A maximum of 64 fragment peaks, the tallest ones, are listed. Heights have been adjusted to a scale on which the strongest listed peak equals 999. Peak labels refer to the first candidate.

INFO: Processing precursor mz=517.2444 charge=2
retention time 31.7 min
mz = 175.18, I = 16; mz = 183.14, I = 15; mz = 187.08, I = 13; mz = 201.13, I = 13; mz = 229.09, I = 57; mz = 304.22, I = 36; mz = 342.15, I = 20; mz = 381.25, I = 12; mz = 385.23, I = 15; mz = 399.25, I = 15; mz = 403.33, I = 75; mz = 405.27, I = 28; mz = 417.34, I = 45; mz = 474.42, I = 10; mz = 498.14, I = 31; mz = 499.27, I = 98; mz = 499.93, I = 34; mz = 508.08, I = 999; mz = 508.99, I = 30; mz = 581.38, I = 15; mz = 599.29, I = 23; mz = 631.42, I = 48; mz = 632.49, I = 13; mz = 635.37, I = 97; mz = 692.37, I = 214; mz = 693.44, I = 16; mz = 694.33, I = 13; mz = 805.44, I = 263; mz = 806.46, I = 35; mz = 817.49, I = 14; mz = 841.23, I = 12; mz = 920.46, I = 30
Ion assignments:
175.18 → y1 +R
304.22 → y2 +E
405.27 → y3 +T
635.37 → y5 +N[+0.9840]D
692.37 → y6 +G
805.44 → y7 +L
403.33 → y7^2
920.46 → y8 +D
229.09 → b2 +ID
399.25 → b4 +LG
381.25 → b4-H2O
508.08 → precursor-H2O^2
693.44 → y6 M+1
806.46 → y7 M+1
Peptide call: IDLGN[+0.9840]DTER 0.95
PTMs: deamidation on N5 | Calculated mass: 1032.4724 Da | Mass error: +1.8 ppm | Intensity explained: 80% | Bond coverage: 7 of 8 | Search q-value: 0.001 | Protein match: PorT family protein (BatF92_23910, A0A139KJU6) | Residues: 122-130 | Organism: Bacteroides thetaiotaomicron | Neutral mass: 1032.474 Da | Order taken from the database: N5-D6

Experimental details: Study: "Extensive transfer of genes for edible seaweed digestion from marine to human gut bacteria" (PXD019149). The sample was prepared from Bacteroides thetaiotaomicron. Recorded for this sample: strain: 3731. Digested with trypsin. MS2 spectra: CID, acquired on LTQ Orbitrap Classic. Fragment m/z values are accurate only to about 0.5.